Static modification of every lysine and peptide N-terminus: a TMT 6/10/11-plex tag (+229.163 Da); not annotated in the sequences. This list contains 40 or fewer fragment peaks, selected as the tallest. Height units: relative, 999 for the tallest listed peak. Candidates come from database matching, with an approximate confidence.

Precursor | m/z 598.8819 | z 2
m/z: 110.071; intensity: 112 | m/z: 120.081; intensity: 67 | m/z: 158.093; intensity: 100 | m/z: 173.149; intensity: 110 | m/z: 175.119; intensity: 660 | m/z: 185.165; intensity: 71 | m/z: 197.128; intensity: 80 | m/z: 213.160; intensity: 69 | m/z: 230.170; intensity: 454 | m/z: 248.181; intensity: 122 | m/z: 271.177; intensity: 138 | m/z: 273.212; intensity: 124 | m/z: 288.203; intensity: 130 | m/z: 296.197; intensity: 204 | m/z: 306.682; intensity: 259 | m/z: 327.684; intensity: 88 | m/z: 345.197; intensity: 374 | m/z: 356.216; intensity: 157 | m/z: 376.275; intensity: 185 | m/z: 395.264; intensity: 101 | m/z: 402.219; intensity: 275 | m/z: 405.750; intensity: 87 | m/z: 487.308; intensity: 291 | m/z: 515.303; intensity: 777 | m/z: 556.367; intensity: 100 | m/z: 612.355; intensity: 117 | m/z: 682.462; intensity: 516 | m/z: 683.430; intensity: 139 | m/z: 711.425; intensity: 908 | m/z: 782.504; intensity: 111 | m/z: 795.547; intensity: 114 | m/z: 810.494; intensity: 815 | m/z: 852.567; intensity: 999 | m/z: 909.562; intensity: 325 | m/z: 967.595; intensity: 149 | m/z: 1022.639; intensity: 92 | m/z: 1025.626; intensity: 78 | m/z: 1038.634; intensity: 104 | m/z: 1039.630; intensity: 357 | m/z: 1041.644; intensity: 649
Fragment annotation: y1 = 175.12, y2 = 288.20, y6 = 682.46, y7 = 795.55, y8 = 852.57, b1 = 345.20, b2 = 402.22, b3 = 515.30, b4 = 612.36, b5 = 711.43, b6 = 810.49, b7 = 909.56, b8 = 1022.64, y1-17 = 158.09, y2-17 = 271.18, a3 = 487.31, a5 = 683.43, a6 = 782.50, int. VI-28 = 185.17, int. PV = 197.13, int. VI = 213.16, int. PVV = 296.20, int. PVVV = 395.26, cleaved tag = 230.17
Call: DGLPVVVIR
Confidence in the match: confident
Modifications: only the fixed ones | Calculated mass: 1195.7491 Da | Neutral mass: 1195.749 Da | Order not fixed by the main ion series: none

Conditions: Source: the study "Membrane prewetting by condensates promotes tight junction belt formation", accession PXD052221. The sample derives from Canis lupus familiaris. Sample details: strain: MDCK-II. Cleavage enzyme: trypsin. Instrument | Orbitrap Fusion Lumos.